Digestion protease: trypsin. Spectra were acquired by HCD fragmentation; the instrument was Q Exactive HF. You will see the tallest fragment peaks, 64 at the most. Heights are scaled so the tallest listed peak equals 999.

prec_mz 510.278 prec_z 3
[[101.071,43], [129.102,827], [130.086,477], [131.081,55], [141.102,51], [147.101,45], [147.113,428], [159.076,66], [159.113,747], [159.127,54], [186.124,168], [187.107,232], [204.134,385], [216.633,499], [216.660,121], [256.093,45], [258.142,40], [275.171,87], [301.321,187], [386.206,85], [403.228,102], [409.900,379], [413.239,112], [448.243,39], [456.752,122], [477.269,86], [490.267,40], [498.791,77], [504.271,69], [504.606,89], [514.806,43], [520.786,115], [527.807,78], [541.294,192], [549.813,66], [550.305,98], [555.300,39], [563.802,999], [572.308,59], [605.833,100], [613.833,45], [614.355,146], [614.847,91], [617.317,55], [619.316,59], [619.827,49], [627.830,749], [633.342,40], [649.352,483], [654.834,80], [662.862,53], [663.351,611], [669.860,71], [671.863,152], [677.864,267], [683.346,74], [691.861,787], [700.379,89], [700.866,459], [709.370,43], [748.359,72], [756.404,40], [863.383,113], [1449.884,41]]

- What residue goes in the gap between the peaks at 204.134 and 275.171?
  Observed 71.037, residue mass 71.037, matched to alanine (A).

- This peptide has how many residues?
  Residues: 14.

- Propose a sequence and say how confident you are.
  SVDGRQIRVDQAGK - 99%

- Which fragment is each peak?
  b10 2+: 563.802
y1-H2O: 129.102
b13 2+: 691.861
b11 2+: 627.830
a2: 159.113
b12 2+: 663.351
y1-NH3: 130.086
y1: 147.113
y2: 204.134
y11 3+: 409.900
b2: 187.107
y2-H2O: 186.124
y12 2+: 671.863
y11 2+: 614.355
b8 2+: 456.752
y4: 403.228
y11-NH3 2+: 605.833
precursor-NH3 3+: 504.606
y3: 275.171
y4-NH3: 386.206
b12-NH3 2+: 654.834
b13-NH3 2+: 683.346
precursor-H2O 3+: 504.271
b11-NH3 2+: 619.316
y12-H2O 2+: 662.862
immonium Q: 101.071
b7: 756.404
y3-NH3: 258.142
b8-NH3 2+: 448.243